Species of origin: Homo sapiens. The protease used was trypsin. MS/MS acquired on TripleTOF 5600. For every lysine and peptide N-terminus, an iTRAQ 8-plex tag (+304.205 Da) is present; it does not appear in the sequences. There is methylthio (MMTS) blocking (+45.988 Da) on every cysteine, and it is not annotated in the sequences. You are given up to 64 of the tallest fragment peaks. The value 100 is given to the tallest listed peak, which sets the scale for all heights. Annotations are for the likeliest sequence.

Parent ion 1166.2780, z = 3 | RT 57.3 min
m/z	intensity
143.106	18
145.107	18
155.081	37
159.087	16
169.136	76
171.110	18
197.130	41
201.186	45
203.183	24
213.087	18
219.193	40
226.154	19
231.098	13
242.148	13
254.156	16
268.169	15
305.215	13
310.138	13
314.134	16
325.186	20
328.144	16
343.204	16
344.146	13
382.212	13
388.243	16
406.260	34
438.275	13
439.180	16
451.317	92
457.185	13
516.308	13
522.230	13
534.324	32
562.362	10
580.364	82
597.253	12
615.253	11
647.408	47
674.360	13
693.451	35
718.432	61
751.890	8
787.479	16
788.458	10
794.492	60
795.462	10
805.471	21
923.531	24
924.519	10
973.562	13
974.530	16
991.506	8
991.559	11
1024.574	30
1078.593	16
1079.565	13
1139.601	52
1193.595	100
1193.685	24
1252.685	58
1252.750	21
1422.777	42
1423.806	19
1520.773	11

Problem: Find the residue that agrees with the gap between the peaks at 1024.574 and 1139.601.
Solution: Difference 115.027, in line with aspartate (D) (residue mass 115.027).

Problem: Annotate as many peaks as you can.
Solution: 451.32: y1 +K, 580.36: y2 +E, 693.45: y3 +L, 794.49: y4 +T, 923.53: y5 +E, 1024.57: y6 +T, 1139.60: y7 +D, 1252.69: y8 +L, 1422.78: y10 +GI, 924.52: y15(2+), 406.26: b1 +T, 534.32: b2 +Q, 647.41: b3 +L, 718.43: b4 +A, 805.47: b5 +S, 991.56: b6 +W, 1078.59: b7 +S, 1193.60: b8 +D, 1520.77: b11 +PTE, 516.31: b2-H2O, 788.46: b5-NH3, 974.53: b6-NH3, 155.08: GP internal, 197.13: PV internal, 213.09: DP internal, 231.10: TE internal, 242.15: QL internal, 314.13: DPT internal, 325.19: GPVA internal, 305.22: intact tag

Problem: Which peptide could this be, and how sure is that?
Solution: TQLASWSDPTEETGPVAGILDTETLEK - 0.99

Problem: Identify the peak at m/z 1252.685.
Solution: You are looking at y8 at m/z 1252.685, which corresponds to the last 8 residues (LDTETLEK), charge 1+.

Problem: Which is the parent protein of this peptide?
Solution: Plectin (PLEC, Q15149), residues 4402 to 4428.

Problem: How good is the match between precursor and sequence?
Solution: Taking 1166.2767 as the calculated m/z, the error equals +1.1 ppm.